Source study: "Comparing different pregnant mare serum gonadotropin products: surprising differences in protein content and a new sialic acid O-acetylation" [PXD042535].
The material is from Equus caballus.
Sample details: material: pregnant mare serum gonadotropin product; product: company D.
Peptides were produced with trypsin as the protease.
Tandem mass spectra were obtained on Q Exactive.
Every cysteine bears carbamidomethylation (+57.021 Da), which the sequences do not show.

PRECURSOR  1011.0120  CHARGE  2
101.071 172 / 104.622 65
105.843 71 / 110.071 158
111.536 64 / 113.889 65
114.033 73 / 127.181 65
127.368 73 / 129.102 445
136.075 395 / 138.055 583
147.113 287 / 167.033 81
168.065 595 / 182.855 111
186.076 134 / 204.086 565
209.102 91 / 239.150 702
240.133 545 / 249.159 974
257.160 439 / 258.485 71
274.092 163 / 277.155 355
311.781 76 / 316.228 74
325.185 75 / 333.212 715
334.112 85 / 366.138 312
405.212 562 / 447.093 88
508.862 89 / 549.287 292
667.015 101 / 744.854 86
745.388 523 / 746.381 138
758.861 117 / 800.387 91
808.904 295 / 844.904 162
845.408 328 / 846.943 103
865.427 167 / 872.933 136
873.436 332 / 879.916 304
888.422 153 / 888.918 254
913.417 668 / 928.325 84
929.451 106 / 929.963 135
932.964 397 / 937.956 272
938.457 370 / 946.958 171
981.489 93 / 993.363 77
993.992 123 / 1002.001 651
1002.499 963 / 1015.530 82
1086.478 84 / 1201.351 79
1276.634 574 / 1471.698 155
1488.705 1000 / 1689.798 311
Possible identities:
#1 YIQKPDNRPCSITDSVK: almost certain, 99%
Mods: only the fixed ones
Formula: C86H141N25O29S
Matched intensity: 57%
Bonds covered: 9 of 16
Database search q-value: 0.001
From protein: ABI family member 3 binding protein (ABI3BP, A0A3Q2KRV3)
Taxon: Equus caballus
Order taken from the database: Y1-I2, P5-D6, N7-R8, P9-I12, T13-D14
Fragment matches: 1488.705 is y13+; 249.159 is a2+; 1002.499 is prec-NH3++; 333.212 is y3+; 1002.001 is prec-H2O++; 1276.634 is y11+; 405.212 is b3+; 745.388 is b6+; 129.102 is y1-H2O+; 257.160 is internal QK; 136.075 is imm. Y; 938.457 is b16++ M+1; 277.155 is b2+; 845.408 is b14++ M+1; 879.916 is b15-NH3++; 808.904 is y14++; 549.287 is y5+; 147.113 is y1+; 937.956 is b16++; 888.918 is b15++ M+1; 101.071 is imm. Q; 844.904 is b14++; 888.422 is b15++; 872.933 is y15++; 929.451 is b16-NH3++; 800.387 is y14-NH3++; 744.854 is y13++; 1015.530 is b8+